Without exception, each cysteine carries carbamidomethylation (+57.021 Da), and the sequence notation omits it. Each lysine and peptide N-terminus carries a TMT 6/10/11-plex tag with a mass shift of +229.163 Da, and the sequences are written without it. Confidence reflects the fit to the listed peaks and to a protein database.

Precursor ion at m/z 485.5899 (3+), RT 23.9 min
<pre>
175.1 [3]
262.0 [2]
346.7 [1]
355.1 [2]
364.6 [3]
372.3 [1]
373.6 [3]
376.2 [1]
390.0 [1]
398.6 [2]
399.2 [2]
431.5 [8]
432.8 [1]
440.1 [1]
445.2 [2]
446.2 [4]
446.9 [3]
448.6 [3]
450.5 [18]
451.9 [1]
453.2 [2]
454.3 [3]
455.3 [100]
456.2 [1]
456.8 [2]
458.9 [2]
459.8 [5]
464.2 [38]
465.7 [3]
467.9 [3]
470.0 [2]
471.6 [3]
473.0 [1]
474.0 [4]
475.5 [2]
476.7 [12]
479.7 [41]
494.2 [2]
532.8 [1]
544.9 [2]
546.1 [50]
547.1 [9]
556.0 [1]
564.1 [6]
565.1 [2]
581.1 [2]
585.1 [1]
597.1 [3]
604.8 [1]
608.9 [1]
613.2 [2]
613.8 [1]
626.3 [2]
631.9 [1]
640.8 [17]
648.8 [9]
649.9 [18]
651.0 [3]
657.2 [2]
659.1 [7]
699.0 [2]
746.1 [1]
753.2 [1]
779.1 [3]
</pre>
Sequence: NSDISQSYRR [0.99]
Elemental formula: C57[13C]4H100N19[15N]O21 | Precursor error: +0.2 ppm | Share of listed intensity explained: 53% | Bonds covered: 4 of 9 | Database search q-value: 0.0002 | Protein match: Protein MTSS 1 (Mtss1, Q8R1S4) | Location: 555-564 | Order not fixed by the main ion series: N1-D3, Q6-R9
Marked peaks:
455.3	y7++
546.1	b3
479.7	precursor-H2O+++
640.8	b9++
547.1	b3 isotope
659.1	b4
373.6	b5++
175.1	y1
364.6	b5-H2O++

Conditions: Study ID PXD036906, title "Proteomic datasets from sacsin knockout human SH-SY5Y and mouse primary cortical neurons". The analysed material came from Mus musculus. For digestion, trypsin was used. Fragmentation mode: CID. MS2 resolution: low (0.5 m/z tolerance).